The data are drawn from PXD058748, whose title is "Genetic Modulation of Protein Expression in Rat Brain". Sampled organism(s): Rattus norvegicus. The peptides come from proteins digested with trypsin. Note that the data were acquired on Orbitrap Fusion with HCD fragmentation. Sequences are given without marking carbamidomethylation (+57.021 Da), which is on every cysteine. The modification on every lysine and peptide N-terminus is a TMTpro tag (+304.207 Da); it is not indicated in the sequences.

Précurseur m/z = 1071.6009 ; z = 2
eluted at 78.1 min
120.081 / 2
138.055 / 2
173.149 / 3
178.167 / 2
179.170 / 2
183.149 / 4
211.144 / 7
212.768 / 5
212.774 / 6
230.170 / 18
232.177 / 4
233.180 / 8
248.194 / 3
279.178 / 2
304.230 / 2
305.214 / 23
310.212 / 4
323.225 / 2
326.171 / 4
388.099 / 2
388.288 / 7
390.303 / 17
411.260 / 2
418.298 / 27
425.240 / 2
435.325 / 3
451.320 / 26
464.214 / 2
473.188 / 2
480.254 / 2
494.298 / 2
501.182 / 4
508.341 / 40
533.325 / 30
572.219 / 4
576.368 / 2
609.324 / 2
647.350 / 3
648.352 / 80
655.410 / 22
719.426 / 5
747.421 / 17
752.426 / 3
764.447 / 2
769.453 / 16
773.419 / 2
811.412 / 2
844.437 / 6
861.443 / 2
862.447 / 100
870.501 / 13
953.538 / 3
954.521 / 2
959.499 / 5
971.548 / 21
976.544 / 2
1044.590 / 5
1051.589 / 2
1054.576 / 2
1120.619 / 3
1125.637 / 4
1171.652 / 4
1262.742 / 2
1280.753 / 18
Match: LDDVDPLVTTNFGK
Certainty: almost certain
Competing matches: none
Mods: only the fixed ones
Formula: C84[13C]14H158N18[15N]4O30
Calculated mass: 2141.1865 Da
Intensity explained: 82%
Backbone bonds with an ion: 12 of 13
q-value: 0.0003
Measured neutral mass: 2141.187 Da
Marked peaks: 120.08: immonium F | 183.15: int PL-CO | 211.14: int PL | 305.21: whole tag | 310.21: int PLV | 326.17: int DPL | 390.30: a1 | 411.26: int PLVT | 418.30: b1 | 425.24: int VDPL | 451.32: y1 | 464.21: int TTNF | 508.34: y2 | 533.33: b2 | 648.35: b3 | 655.41: y3 | 719.43: a4 | 747.42: b4 | 752.43: y4-NH3 | 769.45: y4 | 844.44: b5-H2O | 862.45: b5 | 870.50: y5 | 953.54: y6-H2O | 954.52: y6-NH3 | 959.50: b6 | 971.55: y6 | 1054.58: b7-H2O | 1171.65: b8 | 1262.74: y9-H2O | 1280.75: y9